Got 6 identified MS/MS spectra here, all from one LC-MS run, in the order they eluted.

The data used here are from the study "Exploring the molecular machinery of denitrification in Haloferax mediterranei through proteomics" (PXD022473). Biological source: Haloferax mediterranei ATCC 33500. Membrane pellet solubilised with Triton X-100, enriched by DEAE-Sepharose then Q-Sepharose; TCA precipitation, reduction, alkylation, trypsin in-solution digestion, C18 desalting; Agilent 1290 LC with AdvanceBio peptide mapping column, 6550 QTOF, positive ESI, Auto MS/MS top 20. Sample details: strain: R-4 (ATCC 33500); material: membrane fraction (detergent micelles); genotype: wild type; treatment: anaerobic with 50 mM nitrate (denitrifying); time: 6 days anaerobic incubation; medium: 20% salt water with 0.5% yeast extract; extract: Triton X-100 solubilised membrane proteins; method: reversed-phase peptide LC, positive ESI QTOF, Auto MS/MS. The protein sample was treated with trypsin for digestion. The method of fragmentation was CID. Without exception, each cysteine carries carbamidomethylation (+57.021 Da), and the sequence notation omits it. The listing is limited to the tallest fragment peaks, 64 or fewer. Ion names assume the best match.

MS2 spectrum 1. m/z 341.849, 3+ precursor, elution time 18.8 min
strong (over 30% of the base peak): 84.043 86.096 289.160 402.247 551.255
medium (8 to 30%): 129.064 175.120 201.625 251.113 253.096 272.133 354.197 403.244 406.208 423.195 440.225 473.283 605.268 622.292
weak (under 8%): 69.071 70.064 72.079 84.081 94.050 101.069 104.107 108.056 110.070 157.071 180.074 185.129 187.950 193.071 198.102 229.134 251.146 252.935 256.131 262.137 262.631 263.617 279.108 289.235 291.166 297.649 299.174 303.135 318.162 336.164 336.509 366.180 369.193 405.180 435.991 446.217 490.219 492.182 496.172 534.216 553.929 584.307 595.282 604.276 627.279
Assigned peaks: {"175.120": "y1", "289.160": "y2", "402.247": "y3", "201.625": "y3²⁺", "473.283": "y4", "253.096": "b2", "366.180": "b3", "423.195": "b4", "551.255": "b5", "622.292": "b6", "272.133": "y2-NH3", "584.307": "y5-NH3", "405.180": "b4-H2O", "604.276": "b6-H2O", "605.268": "b6-NH3", "303.135": "b6-NH3²⁺", "185.129": "internal AI", "299.174": "internal LGQ", "84.043": "immonium Q-NH3", "86.096": "immonium L/I", "101.069": "immonium Q", "110.070": "immonium H"}
First choice: DHLGQAINR (99%)
Modified residues: none; Calculated mass: 1022.5257 Da; Observed mass: 1022.525 Da

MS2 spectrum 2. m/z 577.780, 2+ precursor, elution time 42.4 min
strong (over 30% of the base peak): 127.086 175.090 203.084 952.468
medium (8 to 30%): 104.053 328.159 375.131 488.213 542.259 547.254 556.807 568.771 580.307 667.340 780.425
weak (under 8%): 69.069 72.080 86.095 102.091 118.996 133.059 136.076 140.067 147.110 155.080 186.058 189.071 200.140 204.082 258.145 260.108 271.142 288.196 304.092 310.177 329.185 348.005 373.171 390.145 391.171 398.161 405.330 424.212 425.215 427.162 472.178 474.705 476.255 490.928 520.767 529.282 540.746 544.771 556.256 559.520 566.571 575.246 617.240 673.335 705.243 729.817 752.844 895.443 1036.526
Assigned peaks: {"147.110": "y1", "310.177": "y2", "424.212": "y3", "580.307": "y5", "667.340": "y6", "780.425": "y7", "895.443": "y8", "952.468": "y9", "542.259": "y10²⁺", "203.084": "b2", "260.108": "b3", "375.131": "b4", "488.213": "b5", "575.246": "b6", "175.090": "a2", "547.254": "a6", "568.771": "precursor-H2O²⁺", "258.145": "internal LSG", "304.092": "internal MGD", "373.171": "internal GDLS", "72.080": "immonium V", "86.095": "immonium L/I", "104.053": "immonium M", "136.076": "immonium Y"}
First choice: AMGDLSGVNYK (99%)
Modified residues: none; Calculated mass: 1153.5438 Da; Observed mass: 1153.545 Da

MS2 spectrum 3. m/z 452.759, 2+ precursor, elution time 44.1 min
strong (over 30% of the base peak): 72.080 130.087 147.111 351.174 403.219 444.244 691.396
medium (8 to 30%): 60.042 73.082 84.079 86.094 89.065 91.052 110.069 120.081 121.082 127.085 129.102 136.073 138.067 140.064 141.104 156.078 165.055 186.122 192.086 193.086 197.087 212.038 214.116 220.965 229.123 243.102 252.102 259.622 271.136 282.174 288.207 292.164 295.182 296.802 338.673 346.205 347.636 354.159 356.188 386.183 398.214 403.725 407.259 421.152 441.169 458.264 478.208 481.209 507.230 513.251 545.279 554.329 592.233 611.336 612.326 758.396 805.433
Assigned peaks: {"147.111": "y1", "407.259": "y3", "554.329": "y4", "691.396": "y5", "346.205": "y5²⁺", "805.433": "y6", "403.219": "y6²⁺", "214.116": "b2", "351.174": "b3", "611.336": "b5", "758.396": "b6", "129.102": "y1-H2O", "130.087": "y1-NH3", "481.209": "b4-NH3", "186.122": "a2", "444.244": "precursor-NH3²⁺", "398.214": "internal HFL", "72.080": "immonium V", "84.079": "immonium K-NH3", "86.094": "immonium L/I", "110.069": "immonium H", "120.081": "immonium F"}
First choice: VNHFLFK (90%)
Modified residues: none; Calculated mass: 903.4967 Da; Observed mass: 903.503 Da

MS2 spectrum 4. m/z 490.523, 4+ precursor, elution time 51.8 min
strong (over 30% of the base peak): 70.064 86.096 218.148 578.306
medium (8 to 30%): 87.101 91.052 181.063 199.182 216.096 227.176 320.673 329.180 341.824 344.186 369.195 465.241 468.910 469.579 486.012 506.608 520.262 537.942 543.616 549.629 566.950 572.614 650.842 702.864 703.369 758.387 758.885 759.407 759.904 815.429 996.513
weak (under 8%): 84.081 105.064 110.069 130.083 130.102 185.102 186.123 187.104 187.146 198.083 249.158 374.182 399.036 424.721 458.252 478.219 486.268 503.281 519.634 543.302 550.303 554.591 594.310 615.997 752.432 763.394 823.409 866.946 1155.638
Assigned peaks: {"218.148": "y2", "503.281": "y5", "320.673": "y6²⁺", "369.195": "y7²⁺", "702.864": "y13²⁺", "468.910": "y13³⁺", "759.407": "y14²⁺", "506.608": "y14³⁺", "866.946": "y16²⁺", "578.306": "y16³⁺", "615.997": "y17³⁺", "227.176": "b2", "486.268": "b13³⁺", "424.721": "y8-H2O²⁺", "199.182": "a2", "486.012": "precursor-H2O⁴⁺", "216.096": "internal SQ", "329.180": "internal LSQ", "70.064": "immonium P", "84.081": "immonium K-NH3", "86.096": "immonium L/I", "110.069": "immonium H", "87.101": "immonium L/I M+1", "703.369": "y13²⁺ M+1", "759.904": "y14²⁺ M+1"}
First choice: LLSQIGRPIDEPHVADAK (90%)
Modified residues: none; Calculated mass: 1958.0585 Da; Observed mass: 1958.063 Da

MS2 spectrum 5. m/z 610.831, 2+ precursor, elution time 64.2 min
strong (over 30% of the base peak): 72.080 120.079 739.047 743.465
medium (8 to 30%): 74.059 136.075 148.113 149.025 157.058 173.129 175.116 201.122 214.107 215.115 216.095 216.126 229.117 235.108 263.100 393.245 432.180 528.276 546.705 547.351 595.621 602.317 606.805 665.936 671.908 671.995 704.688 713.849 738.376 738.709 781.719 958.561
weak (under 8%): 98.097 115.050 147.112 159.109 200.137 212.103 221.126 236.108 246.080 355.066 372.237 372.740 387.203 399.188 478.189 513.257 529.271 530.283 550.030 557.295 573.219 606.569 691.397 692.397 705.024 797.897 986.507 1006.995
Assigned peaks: {"147.112": "y1", "547.351": "y5", "743.465": "y7", "372.237": "y7²⁺", "958.561": "y9", "263.100": "b2", "478.189": "b4", "235.108": "a2", "602.317": "precursor-NH3²⁺", "72.080": "immonium V", "74.059": "immonium T", "120.079": "immonium F"}
First choice: FDTNPVSTVLK (90%)
Modified residues: none; Calculated mass: 1219.6449 Da; Observed mass: 1219.647 Da

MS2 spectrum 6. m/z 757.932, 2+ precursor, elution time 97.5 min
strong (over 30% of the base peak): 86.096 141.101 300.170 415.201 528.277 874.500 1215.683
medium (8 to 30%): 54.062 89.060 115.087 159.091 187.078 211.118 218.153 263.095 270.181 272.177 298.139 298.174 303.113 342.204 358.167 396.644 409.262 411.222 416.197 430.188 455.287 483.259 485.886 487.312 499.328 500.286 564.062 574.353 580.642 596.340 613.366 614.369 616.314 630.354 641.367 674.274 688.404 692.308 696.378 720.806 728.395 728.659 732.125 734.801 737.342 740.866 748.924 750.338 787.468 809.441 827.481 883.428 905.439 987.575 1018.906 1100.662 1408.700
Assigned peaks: {"218.153": "y2", "574.353": "y6", "688.404": "y7", "787.468": "y8", "874.500": "y9", "987.575": "y10", "1100.662": "y11", "1215.683": "y12", "300.170": "b2", "415.201": "b3", "528.277": "b4", "641.367": "b5", "728.395": "b6", "827.481": "b7", "809.441": "b7-H2O", "272.177": "a2", "500.286": "a4", "748.924": "precursor-H2O²⁺", "270.181": "internal GVL", "342.204": "internal DLL", "86.096": "immonium L/I", "159.091": "immonium W"}
First choice: LWDLLSVNSGVLAK (99%)
Modified residues: none; Calculated mass: 1513.8504 Da; Observed mass: 1513.849 Da